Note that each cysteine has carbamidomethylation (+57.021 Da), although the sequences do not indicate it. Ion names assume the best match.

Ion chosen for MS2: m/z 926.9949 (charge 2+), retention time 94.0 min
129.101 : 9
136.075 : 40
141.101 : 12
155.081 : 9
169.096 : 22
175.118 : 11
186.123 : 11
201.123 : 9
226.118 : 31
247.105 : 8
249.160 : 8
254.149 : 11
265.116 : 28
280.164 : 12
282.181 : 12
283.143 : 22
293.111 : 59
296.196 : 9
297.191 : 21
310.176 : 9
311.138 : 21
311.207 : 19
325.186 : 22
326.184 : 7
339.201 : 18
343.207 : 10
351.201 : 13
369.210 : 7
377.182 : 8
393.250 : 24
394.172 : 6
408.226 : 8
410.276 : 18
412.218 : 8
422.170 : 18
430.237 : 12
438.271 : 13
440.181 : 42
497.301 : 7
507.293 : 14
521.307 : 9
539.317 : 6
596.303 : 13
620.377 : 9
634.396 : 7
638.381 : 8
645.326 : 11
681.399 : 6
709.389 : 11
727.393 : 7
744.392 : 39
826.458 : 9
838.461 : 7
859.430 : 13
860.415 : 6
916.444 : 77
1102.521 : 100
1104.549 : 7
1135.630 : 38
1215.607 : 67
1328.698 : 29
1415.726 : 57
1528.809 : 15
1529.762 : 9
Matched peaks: 175.118 = y(1)+, 343.207 = y(3)+, 430.237 = y(4)+, 645.326 = y(6)+, 744.392 = y(7)+, 859.430 = y(8)+, 916.444 = y(9)+, 1102.521 = y(10)+, 1215.607 = y(11)+, 1328.698 = y(12)+, 1415.726 = y(13)+, 1528.809 = y(14)+, 254.149 = b(3)+, 325.186 = b(4)+, 438.271 = b(5)+, 638.381 = b(7)+, 326.184 = y(3)-NH3+, 507.293 = b(6)-H2O+, 620.377 = b(7)-H2O+, 129.101 = a(2)+, 297.191 = a(4)+, 410.276 = a(5)+, 141.101 = int. PA-CO, 155.081 = int. GP, 169.096 = int. PA, 201.123 = int. LS, 226.118 = int. GPA, 282.181 = int. PAL, 339.201 = int. GPAL, 369.210 = int. PALS
Peptide call: VGPALSLLWGDVTNSPAR
Posterior probability: 99%
PTMs: none
Precursor mass error: -4.9 ppm
Explained intensity: 57%
Bonds covered: 13 of 17
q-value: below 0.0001
Protein match: YkgJ family cysteine cluster protein (NITMOv2_4417, A0A0K2GJI4)
Organism: Nitrospira moscoviensis
Neutral mass: 1851.975 Da

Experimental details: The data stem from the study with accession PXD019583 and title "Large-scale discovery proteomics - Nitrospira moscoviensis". In terms of species, the sample is from Nitrospira moscoviensis. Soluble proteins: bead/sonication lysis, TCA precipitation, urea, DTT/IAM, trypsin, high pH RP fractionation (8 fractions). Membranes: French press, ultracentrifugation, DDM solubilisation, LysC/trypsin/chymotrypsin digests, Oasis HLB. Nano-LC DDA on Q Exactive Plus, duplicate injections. Experimental condition: run type: fraction series; strain: M-1; genome: NZ_CP011801.1; material: cells; medium: NOB mineral salts medium with nitrite; setting: membrane bioreactor, steady state; extract: soluble protein fraction, high pH reversed-phase fractionated; fraction: high pH fraction 8. enzyme=trypsin.